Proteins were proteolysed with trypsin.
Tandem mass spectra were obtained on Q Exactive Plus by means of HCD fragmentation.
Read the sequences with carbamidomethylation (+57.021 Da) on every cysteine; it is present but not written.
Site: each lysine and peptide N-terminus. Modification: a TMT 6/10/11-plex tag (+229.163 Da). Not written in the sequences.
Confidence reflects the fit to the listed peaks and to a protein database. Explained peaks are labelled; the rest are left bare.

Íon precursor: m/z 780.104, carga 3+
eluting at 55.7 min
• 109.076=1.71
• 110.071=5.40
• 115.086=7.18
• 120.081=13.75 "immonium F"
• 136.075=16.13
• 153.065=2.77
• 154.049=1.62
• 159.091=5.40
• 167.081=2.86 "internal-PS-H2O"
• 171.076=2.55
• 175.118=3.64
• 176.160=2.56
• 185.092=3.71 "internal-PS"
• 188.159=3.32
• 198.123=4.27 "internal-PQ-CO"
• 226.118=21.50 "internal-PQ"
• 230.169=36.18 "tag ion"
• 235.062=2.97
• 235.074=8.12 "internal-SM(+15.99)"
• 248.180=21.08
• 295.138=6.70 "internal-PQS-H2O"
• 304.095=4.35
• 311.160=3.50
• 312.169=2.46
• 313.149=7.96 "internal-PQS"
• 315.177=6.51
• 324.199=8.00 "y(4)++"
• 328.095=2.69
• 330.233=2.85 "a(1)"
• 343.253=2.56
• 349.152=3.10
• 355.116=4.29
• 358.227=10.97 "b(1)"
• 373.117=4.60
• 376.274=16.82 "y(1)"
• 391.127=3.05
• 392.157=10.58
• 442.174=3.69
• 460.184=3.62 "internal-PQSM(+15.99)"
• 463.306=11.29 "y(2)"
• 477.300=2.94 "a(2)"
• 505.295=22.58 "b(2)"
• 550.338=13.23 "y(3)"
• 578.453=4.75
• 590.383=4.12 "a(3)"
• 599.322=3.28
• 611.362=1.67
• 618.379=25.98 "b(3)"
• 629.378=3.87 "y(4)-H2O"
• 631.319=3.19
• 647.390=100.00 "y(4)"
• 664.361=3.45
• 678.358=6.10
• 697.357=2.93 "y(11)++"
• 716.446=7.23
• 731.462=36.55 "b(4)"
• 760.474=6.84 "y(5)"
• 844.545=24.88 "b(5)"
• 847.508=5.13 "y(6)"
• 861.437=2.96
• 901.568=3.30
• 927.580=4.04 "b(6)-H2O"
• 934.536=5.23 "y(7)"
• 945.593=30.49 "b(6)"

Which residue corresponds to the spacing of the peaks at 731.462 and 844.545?
With a residue mass of 113.084, leucine or isoleucine (L/I) matches the gap of 113.083.

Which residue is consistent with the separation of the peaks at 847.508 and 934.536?
Taking the difference yields 87.028, in agreement with serine (S), residue mass 87.032.

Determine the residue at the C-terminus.
K, lysine.

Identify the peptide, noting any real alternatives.
QFILLTPQSM(+15.99)SSLPSSK, 99%

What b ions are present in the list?
b1, b2, b3, b4, b5 and b6.

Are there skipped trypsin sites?
Missed cleavages: none.

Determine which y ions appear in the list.
y1, y2, y3, y4, y5, y6, y7 and y11.

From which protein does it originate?
Structural maintenance of chromosomes protein 6 (Smc6, Q924W5), residues 1050 to 1066.